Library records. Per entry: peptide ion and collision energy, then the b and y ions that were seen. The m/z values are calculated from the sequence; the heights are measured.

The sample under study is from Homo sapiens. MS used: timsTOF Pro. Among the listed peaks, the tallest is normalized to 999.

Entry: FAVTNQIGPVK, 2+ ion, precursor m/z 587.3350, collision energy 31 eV
(219.11 661) "b2"
(343.23 513) "y3"
(400.26 486) "y4"
(513.34 702) "y5"
(641.40 317) "y6"
(661.33 419) "b6"
(755.44 999) "y7"
(856.49 716) "y8"
(928.49 479) "b9"
(955.56 668) "y9"
(1026.59 547) "y10"

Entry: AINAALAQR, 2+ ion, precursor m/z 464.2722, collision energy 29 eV
(299.17 343) "b3"
(303.18 330) "y2"
(370.21 210) "b4"
(374.21 297) "y3"
(487.30 999) "y4"
(558.34 677) "y5"
(629.37 392) "y6"
(743.42 764) "y7"

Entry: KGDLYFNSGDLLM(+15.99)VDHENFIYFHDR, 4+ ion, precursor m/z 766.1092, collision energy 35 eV
(287.64 533) "y4++"
(427.20 691) "y3"
(574.27 571) "y4"
(577.30 623) "b5"
(689.32 511) "y10++"
(724.37 255) "b6"
(737.34 533) "y5"
(746.83 834) "y11++"
(838.41 834) "b7"
(850.42 526) "y6"
(975.95 796) "b17++"
(982.97 946) "y15++"
(1040.48 999) "y16++"
(1097.49 353) "b10"
(1106.50 533) "b19++"
(1210.57 383) "b11"
(1244.58 931) "b21++"
(1323.66 285) "b12"
(1492.66 579) "y11"